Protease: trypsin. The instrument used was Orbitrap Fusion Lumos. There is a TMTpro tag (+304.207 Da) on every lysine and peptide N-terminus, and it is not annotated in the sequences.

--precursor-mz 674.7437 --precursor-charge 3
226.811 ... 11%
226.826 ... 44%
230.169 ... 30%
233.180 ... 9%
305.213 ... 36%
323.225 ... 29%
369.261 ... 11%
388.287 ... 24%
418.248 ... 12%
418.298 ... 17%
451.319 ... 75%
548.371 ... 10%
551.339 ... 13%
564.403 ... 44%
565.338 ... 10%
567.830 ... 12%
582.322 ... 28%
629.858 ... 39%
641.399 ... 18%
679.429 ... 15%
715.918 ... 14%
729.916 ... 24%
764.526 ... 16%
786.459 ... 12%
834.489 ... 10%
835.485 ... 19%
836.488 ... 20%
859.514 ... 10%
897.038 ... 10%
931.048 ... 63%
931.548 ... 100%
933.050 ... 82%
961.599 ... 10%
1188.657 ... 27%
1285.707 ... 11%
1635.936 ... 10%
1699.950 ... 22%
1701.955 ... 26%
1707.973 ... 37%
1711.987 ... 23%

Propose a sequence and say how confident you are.
KMGGFESILK (98%)

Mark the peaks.
451.319: y1, 564.403: y2, 629.858: b6^2, 305.213: intact tag, 729.916: b8^2, 764.526: y4, 786.459: b9^2, 369.261: b1^2, 1285.707: y9, 565.338: b5^2

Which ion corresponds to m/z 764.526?
m/z 764.526 is labelled y4, which refers to the last 4 residues (SILK), charge 1+.

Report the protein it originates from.
Signal recognition particle protein (srp54, Q6ML93), residues 348 to 357.

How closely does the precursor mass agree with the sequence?
The theoretical m/z is 674.7461, which gives an error of -3.6 ppm.